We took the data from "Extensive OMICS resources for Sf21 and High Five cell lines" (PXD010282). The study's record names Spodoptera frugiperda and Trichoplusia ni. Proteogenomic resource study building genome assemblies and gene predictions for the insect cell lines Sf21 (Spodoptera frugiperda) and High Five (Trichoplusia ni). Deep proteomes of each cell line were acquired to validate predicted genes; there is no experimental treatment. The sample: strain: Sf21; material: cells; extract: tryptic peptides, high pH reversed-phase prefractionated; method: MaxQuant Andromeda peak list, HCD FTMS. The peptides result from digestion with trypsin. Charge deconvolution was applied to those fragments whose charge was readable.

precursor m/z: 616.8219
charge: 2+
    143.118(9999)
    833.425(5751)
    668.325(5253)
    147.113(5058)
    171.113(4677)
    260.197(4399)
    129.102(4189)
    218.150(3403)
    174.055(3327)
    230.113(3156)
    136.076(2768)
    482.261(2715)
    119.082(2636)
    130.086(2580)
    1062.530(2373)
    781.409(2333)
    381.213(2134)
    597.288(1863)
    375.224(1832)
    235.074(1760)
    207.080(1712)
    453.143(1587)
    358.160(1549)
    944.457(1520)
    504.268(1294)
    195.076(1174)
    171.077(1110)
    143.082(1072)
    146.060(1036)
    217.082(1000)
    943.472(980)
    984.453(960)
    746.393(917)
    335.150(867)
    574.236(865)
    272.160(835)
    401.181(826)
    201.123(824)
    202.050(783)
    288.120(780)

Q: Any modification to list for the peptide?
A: Nope.

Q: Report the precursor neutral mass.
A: A neutral mass of 1231.629 Da follows from (m/z − 1.00728) × 2.

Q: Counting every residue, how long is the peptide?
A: Its length is 11 residues.

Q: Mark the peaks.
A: 147.113 y1+ +K | 260.197 y2+ +L | 375.224 y3+ +D | 504.268 y4+ +E | 746.393 y6+ +EL | 833.425 y7+ +S | 1062.530 y9+ +TQ | 171.113 b2+ +AV | 272.160 b3+ +T | 129.102 y1-H2O+ | 130.086 y1-NH3+ | 943.472 y8-H2O+ | 944.457 y8-NH3+ | 143.118 a2+ | 201.123 VT internal | 217.082 SE internal | 230.113 TQ internal | 358.160 LED internal

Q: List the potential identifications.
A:
* AVTQSELEDLK	99%

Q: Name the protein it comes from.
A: PC4 and SFRS1-interacting protein (LOC118279795, A0A9R0DIN4, Spodoptera frugiperda), residues 280 to 290; it is shared, with other genes numbering 1.

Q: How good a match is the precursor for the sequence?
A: With a calculated m/z of 616.8221, the error comes to -0.3 ppm.